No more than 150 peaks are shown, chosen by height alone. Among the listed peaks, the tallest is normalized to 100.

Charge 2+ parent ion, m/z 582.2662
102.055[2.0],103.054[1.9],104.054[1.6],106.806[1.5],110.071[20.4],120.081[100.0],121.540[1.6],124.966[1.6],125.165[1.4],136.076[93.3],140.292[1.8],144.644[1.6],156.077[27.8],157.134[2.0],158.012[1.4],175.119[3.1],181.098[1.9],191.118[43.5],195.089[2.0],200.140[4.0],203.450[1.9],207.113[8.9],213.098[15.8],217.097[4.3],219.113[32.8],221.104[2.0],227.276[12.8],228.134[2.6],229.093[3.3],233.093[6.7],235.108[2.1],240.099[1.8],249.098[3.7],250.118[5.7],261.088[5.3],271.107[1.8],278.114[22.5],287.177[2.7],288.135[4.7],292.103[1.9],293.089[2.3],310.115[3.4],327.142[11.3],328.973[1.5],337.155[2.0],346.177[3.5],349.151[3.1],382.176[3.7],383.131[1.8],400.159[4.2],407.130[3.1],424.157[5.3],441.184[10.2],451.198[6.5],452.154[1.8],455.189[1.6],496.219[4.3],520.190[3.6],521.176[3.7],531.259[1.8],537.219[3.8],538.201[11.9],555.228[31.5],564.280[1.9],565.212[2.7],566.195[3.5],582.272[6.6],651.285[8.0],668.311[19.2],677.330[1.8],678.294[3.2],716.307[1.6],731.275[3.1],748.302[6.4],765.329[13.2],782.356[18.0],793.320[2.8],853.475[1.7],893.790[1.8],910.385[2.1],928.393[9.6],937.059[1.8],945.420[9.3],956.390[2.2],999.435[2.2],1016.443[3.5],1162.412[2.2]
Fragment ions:
- 156.077: y1 +H
- 213.098: y2 +G
- 327.142: y3 +N
- 441.184: y4 +N
- 555.228: y5 +N
- 278.114: y5(2+)
- 668.311: y6 +I
- 782.356: y7 +N
- 945.420: y8 +Y
- 219.113: b2 +FA
- 382.176: b3 +Y
- 496.219: b4 +N
- 195.089: y2-18
- 310.115: y3-17
- 424.157: y4-17
- 538.201: y5-17
- 651.285: y6-17
- 765.329: y7-17
- 928.393: y8-17
- 999.435: y9-17
- 191.118: a2
- 200.140: internal NI-28
- 207.113: internal AY-28
- 228.134: internal NI
- 229.093: internal NN
- 235.108: internal AY
- 349.151: internal AYN
- 400.159: internal NNNG
- 110.071: Imm-H
- 120.081: Imm-F
- 136.076: Imm-Y
Suggested sequence: FAYNINNNGH (0.99)
Mods: none; Calculated mass: 1162.5156 Da; Error: +2.0 ppm; Intensity explained: 77%; Observed mass: 1162.518 Da; Termini: one end was not made by the enzyme

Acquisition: The protein sample was treated with trypsin for digestion. Ion dissociation was performed by HCD.